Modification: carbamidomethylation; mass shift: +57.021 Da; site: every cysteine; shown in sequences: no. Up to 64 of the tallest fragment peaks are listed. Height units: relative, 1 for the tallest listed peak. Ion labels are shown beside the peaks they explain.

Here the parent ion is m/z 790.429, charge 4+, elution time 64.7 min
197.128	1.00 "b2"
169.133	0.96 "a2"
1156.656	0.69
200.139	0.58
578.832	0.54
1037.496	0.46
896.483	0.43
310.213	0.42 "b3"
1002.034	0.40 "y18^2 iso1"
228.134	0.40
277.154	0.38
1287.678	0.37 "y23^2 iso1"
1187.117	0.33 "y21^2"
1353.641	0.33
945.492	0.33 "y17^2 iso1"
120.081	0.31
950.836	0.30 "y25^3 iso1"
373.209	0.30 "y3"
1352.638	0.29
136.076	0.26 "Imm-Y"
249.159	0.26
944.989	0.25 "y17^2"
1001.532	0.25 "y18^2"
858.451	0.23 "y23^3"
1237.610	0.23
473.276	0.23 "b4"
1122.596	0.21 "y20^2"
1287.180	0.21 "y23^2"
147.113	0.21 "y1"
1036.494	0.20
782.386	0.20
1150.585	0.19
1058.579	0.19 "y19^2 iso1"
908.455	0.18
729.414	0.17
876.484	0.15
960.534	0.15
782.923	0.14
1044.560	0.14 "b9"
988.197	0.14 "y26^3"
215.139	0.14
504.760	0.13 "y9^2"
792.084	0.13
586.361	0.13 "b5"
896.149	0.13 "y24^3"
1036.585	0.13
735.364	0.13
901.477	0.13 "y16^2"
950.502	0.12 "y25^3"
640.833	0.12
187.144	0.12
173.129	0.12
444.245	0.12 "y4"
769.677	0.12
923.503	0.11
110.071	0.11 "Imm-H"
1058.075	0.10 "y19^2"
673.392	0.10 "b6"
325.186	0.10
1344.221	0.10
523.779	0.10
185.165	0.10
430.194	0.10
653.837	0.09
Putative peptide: PVIYISIEEIISTHSLLLEHQDAIAPEK
Assignment confidence: 0.99
PTMs: none
Elemental formula: C144H232N34O45
Theoretical neutral mass: 3157.6911 Da
Cleavages seen: 15 of 27
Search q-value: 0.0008
Species: Homo sapiens
Neutral mass: 3157.687 Da

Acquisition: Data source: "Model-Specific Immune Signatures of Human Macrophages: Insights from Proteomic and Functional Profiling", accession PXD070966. The biological source of the sample is Homo sapiens. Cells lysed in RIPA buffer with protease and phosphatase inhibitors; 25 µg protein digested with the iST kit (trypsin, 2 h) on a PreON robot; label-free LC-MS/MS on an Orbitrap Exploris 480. Recorded for this sample: material: PBMC-derived macrophages; treatment: IFN-gamma; dose: 10 ng/mL; time: 48 h; medium: RPMI-1640 with 5% human serum and M-CSF. Proteins were digested with trypsin. For these measurements the instrument was Orbitrap Exploris 480 and fragmentation was done by HCD.